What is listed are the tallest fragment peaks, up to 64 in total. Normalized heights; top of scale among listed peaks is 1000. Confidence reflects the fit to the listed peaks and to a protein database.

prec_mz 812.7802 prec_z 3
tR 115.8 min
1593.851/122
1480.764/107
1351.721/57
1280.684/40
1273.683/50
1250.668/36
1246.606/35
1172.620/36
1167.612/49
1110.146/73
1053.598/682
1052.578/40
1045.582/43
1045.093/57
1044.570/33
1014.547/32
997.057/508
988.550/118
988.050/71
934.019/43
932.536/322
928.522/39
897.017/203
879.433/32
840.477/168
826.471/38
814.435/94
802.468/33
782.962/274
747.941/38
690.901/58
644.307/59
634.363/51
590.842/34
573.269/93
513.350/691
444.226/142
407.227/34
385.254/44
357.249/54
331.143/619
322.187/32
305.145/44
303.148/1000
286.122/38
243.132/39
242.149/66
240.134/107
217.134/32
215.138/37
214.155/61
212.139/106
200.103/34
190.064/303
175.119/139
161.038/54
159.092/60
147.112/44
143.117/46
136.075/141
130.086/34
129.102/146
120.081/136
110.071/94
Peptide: (cam)-C(cam)LIEALDAILSPTRPTDKPLR
Confidence: likely, 70%
Not ruled out: none found
Neutral mass: 2435.319 Da
Annotation:
1593.851/122 <none>
1480.764/107 <none>
1351.721/57 <none>
1280.684/40 <none>
1273.683/50 <none>
1250.668/36 <none>
1246.606/35 <none>
1172.620/36 <none>
1167.612/49 <none>
1110.146/73 <y20(2+)>
1053.598/682 <y19(2+)>
1052.578/40 <none>
1045.582/43 <none>
1045.093/57 <y19-17(2+)>
1044.570/33 <none>
1014.547/32 <none>
997.057/508 <y18(2+)>
988.550/118 <y18-17(2+)>
988.050/71 <y18-18(2+)>
934.019/43 <none>
932.536/322 <y17(2+)>
928.522/39 <none>
897.017/203 <y16(2+)>
879.433/32 <none>
840.477/168 <y15(2+)>
826.471/38 <y7>
814.435/94 <none>
802.468/33 <none>
782.962/274 <y14(2+)>
747.941/38 <none>
690.901/58 <y12(2+)>
644.307/59 <b5>
634.363/51 <y11(2+)>
590.842/34 <y10(2+)>
573.269/93 <b4>
513.350/691 <y4>
444.226/142 <b3>
407.227/34 <none>
385.254/44 <y3>
357.249/54 <none>
331.143/619 <b2>
322.187/32 <none>
305.145/44 <none>
303.148/1000 <a2>
286.122/38 <none>
243.132/39 <internal-IE>
242.149/66 <none>
240.134/107 <none>
217.134/32 <none>
215.138/37 <internal-IE-28>
214.155/61 <none>
212.139/106 <none>
200.103/34 <none>
190.064/303 <a1>
175.119/139 <y1>
161.038/54 <none>
159.092/60 <none>
147.112/44 <none>
143.117/46 <none>
136.075/141 <none>
130.086/34 <none>
129.102/146 <none>
120.081/136 <none>
110.071/94 <none>

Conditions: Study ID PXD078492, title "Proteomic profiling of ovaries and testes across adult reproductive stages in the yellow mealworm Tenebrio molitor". Species: Tenebrio molitor. Sample conditions: material: ovary; time: 1 days post-eclosion. The sample was digested using trypsin. MS2 spectra: HCD, acquired on Q Exactive HF.